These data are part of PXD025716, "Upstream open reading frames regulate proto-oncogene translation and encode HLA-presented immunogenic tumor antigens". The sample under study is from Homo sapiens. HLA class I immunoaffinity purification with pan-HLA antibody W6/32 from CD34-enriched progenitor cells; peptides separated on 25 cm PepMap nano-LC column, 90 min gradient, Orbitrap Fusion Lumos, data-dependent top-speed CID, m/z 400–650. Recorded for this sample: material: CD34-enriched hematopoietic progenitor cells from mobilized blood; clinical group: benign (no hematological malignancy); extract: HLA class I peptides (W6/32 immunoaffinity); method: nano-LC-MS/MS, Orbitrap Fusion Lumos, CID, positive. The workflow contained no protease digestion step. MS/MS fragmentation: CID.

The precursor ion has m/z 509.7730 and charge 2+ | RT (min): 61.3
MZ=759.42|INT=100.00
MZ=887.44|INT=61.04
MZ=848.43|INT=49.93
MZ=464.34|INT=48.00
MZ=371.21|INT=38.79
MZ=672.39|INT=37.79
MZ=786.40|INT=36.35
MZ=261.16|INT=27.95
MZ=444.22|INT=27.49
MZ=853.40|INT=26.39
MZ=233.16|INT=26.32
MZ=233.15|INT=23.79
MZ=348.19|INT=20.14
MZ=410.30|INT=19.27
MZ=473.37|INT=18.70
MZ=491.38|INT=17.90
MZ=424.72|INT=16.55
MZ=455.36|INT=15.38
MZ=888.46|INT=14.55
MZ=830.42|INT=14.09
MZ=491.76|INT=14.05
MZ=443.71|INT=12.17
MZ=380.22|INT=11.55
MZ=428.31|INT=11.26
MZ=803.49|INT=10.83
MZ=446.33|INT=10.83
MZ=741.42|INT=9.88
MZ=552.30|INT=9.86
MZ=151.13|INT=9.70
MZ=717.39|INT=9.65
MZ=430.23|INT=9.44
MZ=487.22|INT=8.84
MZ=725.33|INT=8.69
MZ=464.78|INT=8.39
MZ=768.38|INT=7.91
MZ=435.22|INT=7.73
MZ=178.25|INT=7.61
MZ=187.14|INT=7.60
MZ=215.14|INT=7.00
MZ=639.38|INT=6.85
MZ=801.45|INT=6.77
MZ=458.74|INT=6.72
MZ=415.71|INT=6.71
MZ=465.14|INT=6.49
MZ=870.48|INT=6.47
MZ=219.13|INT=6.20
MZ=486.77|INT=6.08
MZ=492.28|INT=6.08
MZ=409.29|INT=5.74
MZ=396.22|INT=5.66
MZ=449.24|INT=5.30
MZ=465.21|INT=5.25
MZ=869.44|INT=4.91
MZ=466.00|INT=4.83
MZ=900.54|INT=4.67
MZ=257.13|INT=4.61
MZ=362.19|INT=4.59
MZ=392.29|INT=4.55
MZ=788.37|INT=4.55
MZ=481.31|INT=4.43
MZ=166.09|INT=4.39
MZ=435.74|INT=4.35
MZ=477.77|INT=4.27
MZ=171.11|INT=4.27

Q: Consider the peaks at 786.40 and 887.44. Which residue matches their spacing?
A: Spacing 101.04 -> threonine (T), residue mass 101.05.

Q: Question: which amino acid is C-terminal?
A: L/I, leucine or isoleucine.

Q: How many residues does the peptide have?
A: A total of 9 residues.

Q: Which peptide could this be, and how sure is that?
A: AVMLHSFTL
How sure: near certain
Other possibilities: nothing close

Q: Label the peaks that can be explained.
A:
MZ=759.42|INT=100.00 ?
MZ=887.44|INT=61.04 b_8
MZ=848.43|INT=49.93 y_7
MZ=464.34|INT=48.00 ?
MZ=371.21|INT=38.79 ?
MZ=672.39|INT=37.79 ?
MZ=786.40|INT=36.35 b_7
MZ=261.16|INT=27.95 ?
MZ=444.22|INT=27.49 b_8^2+
MZ=853.40|INT=26.39 ?
MZ=233.16|INT=26.32 ?
MZ=233.15|INT=23.79 y_2
MZ=348.19|INT=20.14 ?
MZ=410.30|INT=19.27 ?
MZ=473.37|INT=18.70 ?
MZ=491.38|INT=17.90 ?
MZ=424.72|INT=16.55 y_7^2+
MZ=455.36|INT=15.38 ?
MZ=888.46|INT=14.55 ?
MZ=830.42|INT=14.09 y_7-H2O
MZ=491.76|INT=14.05 ?
MZ=443.71|INT=12.17 ?
MZ=380.22|INT=11.55 y_3
MZ=428.31|INT=11.26 ?
MZ=803.49|INT=10.83 ?
MZ=446.33|INT=10.83 ?
MZ=741.42|INT=9.88 ?
MZ=552.30|INT=9.86 b_5
MZ=151.13|INT=9.70 ?
MZ=717.39|INT=9.65 y_6
MZ=430.23|INT=9.44 ?
MZ=487.22|INT=8.84 ?
MZ=725.33|INT=8.69 ?
MZ=464.78|INT=8.39 ?
MZ=768.38|INT=7.91 b_7-H2O
MZ=435.22|INT=7.73 b_8-H2O^2+
MZ=178.25|INT=7.61 ?
MZ=187.14|INT=7.60 ?
MZ=215.14|INT=7.00 y_2-H2O
MZ=639.38|INT=6.85 ?
MZ=801.45|INT=6.77 ?
MZ=458.74|INT=6.72 ?
MZ=415.71|INT=6.71 y_7-H2O^2+
MZ=465.14|INT=6.49 ?
MZ=870.48|INT=6.47 ?
MZ=219.13|INT=6.20 ?
MZ=486.77|INT=6.08 ?
MZ=492.28|INT=6.08 ?
MZ=409.29|INT=5.74 ?
MZ=396.22|INT=5.66 ?
MZ=449.24|INT=5.30 y_4-H2O
MZ=465.21|INT=5.25 ?
MZ=869.44|INT=4.91 b_8-H2O
MZ=466.00|INT=4.83 ?
MZ=900.54|INT=4.67 ?
MZ=257.13|INT=4.61 ?
MZ=362.19|INT=4.59 ?
MZ=392.29|INT=4.55 ?
MZ=788.37|INT=4.55 ?
MZ=481.31|INT=4.43 ?
MZ=166.09|INT=4.39 ?
MZ=435.74|INT=4.35 ?
MZ=477.77|INT=4.27 ?
MZ=171.11|INT=4.27 b_2
Likely co-fragmented peptide: FLSPDKLSL (2+, m/z 510.29): y_2 219.13; b_2 261.16; b_3 348.19; y_6 672.39; y_7 759.42; b_7 801.45